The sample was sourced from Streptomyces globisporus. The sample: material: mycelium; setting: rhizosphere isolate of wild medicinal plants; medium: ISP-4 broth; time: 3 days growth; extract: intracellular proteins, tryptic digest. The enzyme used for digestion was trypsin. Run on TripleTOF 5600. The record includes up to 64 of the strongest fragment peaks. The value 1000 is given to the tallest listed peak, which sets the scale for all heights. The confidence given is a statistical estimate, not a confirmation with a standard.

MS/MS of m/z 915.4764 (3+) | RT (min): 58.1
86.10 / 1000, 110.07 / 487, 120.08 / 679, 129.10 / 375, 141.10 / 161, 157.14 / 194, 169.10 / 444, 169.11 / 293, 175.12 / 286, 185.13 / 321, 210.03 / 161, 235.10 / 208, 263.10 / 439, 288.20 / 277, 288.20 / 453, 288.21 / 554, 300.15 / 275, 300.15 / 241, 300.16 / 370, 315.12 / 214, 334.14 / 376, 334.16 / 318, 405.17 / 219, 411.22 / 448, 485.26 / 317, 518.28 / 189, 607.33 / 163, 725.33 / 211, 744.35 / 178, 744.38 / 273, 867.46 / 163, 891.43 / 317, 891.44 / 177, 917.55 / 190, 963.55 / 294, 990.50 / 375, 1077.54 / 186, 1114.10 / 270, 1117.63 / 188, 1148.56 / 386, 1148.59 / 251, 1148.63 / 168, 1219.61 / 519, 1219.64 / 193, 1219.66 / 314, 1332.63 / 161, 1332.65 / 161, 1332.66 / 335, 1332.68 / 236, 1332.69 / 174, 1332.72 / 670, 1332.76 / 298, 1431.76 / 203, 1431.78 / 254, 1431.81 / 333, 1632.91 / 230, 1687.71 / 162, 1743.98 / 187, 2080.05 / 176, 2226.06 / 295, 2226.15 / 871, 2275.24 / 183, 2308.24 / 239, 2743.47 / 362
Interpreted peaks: immonium L/I = 86.10, immonium F = 120.08, y12+ = 1332.72, y11+ = 1219.61, immonium H = 110.07, y2+ = 288.20, int. PAIE = 411.22, y8+ = 990.50, y1+ = 175.12, y6+ = 744.38, y22++ = 1114.10, y13+ = 1431.78, y10+ = 1148.59, b3+ = 300.15, int. ADFA = 405.17, y9+ = 1077.54, y7+ = 891.44, y5+ = 607.33
Assignment: LADFAPAIEAGADAVLAASVFHFGDLR
Estimated confidence: secure
Formula: C126H190N32O37 | Precursor error: +3.8 ppm | Matched intensity: 35% | Cleavages seen: 13 of 26 | Observed mass: 2743.407 Da | Order not fixed by the main ion series: L1-D3, F4-A5, P6-A14, F23-D25